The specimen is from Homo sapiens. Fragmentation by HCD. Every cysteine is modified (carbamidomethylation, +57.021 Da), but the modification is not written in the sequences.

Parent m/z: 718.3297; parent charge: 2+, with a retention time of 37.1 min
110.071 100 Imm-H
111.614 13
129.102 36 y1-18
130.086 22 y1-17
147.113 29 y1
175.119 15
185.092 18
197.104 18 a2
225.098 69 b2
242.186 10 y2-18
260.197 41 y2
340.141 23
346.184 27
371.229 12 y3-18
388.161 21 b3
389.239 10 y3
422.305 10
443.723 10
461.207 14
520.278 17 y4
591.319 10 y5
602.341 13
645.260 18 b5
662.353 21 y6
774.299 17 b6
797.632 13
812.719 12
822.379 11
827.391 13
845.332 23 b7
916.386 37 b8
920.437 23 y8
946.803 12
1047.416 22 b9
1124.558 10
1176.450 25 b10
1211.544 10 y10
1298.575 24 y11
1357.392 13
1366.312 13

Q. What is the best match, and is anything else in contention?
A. HSYQEEAAMELK [99%]

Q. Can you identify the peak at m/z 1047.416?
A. That's b9 at m/z 1047.416, in other words the first 9 residues (HSYQEEAAM), charge 1+.

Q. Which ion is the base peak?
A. The ion Imm-H gives the peak at m/z 110.071; it corresponds to the immonium ion of histidine.